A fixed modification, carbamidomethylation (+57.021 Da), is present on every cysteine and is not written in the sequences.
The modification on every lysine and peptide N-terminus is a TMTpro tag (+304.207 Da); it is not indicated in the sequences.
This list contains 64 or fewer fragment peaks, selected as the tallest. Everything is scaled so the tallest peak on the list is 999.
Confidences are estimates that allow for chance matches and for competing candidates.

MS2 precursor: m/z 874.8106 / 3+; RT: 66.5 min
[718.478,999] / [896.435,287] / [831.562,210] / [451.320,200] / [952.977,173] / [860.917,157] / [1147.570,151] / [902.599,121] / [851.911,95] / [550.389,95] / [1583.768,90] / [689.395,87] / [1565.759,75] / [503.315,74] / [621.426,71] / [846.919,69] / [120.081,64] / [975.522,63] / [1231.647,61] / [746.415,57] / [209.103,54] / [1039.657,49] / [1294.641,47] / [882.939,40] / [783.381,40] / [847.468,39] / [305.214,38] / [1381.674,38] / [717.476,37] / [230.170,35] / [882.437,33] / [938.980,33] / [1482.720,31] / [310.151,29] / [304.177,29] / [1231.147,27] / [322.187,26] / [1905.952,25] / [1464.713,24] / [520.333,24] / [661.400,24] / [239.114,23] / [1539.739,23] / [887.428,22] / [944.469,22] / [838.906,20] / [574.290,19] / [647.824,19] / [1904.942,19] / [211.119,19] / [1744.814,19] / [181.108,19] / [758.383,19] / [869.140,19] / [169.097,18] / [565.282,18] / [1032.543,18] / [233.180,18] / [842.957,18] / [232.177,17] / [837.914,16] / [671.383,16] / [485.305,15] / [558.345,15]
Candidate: PTWGTQGDFSTTHALPAVK
Assignment confidence: very strong
Alternative assignments: none found
Modifications: only the fixed ones
Molecular formula: C107[13C]14H186N26[15N]4O34
Theoretical neutral mass: 2621.4099 Da
Mass error: +0.0 ppm
Explained intensity: 86%
Backbone bonds with an ion: 17 of 18
Protein: Calcium-dependent secretion activator 1 (Cadps, Q80TJ1)
Organism: Mus musculus
Precursor neutral mass: 2621.410 Da
What each peak is: 451.320 [y1], 550.389 [y2], 621.426 [y3], 718.478 [y4], 831.562 [y5], 902.599 [y6], 1039.657 [y7], 520.333 [y7++], 503.315 [b2], 689.395 [b3], 746.415 [b4], 847.468 [b5], 975.522 [b6], 1032.543 [b7], 1147.570 [b8], 1294.641 [b9], 1381.674 [b10], 1482.720 [b11], 1583.768 [b12], 860.917 [b13++], 896.435 [b14++], 1904.942 [b15], 952.977 [b15++], 485.305 [b2-H2O], 671.383 [b3-H2O], 1464.713 [b11-H2O], 1565.759 [b12-H2O], 851.911 [b13-H2O++], 887.428 [b14-H2O++], 944.469 [b15-NH3++], 661.400 [a3], 869.140 [precursor-NH3+++], 169.097 [PA internal], 181.108 [HA-CO internal], 209.103 [HA internal], 211.119 [TH-CO internal], 239.114 [TH internal], 310.151 [THA internal], 322.187 [HAL internal], 120.081 [immonium F], 305.214 [intact tag], 1905.952 [b15 13C]

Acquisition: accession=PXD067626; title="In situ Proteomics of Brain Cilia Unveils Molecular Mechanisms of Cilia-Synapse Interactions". The sample is from Mus musculus. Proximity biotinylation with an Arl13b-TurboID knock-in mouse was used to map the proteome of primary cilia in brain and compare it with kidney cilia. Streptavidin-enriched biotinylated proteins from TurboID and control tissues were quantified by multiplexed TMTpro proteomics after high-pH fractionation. Recorded for this sample: extract: streptavidin-enriched biotinylated proteins; fraction: fraction 9. Cleaved with trypsin. Dissociation method: HCD.